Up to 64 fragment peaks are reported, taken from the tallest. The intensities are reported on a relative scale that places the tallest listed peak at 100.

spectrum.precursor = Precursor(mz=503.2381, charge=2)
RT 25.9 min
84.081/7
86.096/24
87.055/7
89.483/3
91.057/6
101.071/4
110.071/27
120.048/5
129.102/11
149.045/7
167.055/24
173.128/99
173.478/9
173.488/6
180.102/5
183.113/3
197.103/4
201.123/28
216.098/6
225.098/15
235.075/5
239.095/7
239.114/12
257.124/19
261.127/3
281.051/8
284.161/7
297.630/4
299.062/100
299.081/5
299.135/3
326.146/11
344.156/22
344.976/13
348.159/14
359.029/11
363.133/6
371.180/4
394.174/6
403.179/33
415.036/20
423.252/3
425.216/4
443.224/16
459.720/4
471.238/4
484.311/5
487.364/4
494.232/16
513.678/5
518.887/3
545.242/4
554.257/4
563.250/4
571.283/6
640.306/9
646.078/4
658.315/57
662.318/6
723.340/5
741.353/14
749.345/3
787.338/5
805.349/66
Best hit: SLM(+15.99)SQVSHT
Match confidence: very strong, 99%
Elemental formula: C40H68N12O16S; Monoisotopic mass: 1004.4597 Da; Mass error: +1.9 ppm; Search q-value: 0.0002; Source protein: Non-receptor tyrosine-protein kinase TYK2 (TYK2, P29597); Measured neutral mass: 1004.462 Da
Identified fragments:
| m/z | ion |
|---|---|
| 173.128 | a2 |
| 805.349 | y7 |
| 658.315 | y6 |
| 403.179 | y7^2 |
| 201.123 | b2 |
| 110.071 | immonium H |
| 86.096 | immonium L/I |
| 344.156 | y3 |
| 257.124 | y2 |
| 443.224 | y4 |
| 494.232 | precursor-H2O^2 |
| 225.098 | internal SH |
| 741.353 | y7-CH4SO |
| 348.159 | b3 |
| 239.114 | y2-H2O |
| 326.146 | y3-H2O |
| 640.306 | y6-H2O |
| 284.161 | b3-CH4SO |
| 571.283 | y5 |
| 662.318 | b6 |
| 363.133 | internal M(+15.99)SQ |
| 216.098 | internal SQ |
| 394.174 | y7-H2O^2 |
| 787.338 | y7-H2O |
| 235.075 | internal M(+15.99)S |
| 471.238 | precursor-CH4SO^2 |
| 425.216 | y4-H2O |
| 459.720 | y8^2 |
| 101.071 | immonium Q |
| 371.180 | y7-CH4SO^2 |
| 545.242 | b5-H2O |
| 554.257 | y5-NH3 |
| 563.250 | b5 |
| 197.103 | internal SH-CO |
| 749.345 | b7 |
| 261.127 | internal LM(+15.99) |
| 183.113 | b2-H2O |

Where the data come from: Organism(s): Homo sapiens. Conditions of this sample: run type: fraction series; strain: SK-N-MC expressing HLA-A*02:01; material: cells; health: Ewing sarcoma; treatment: interferon gamma; dose: 100 IU/mL; time: 24 h; extract: HLA class I peptides (bb7.2 immunoprecipitation); fraction: 5. The peptides were not produced by a protease digestion step. Setup: Orbitrap Fusion, HCD.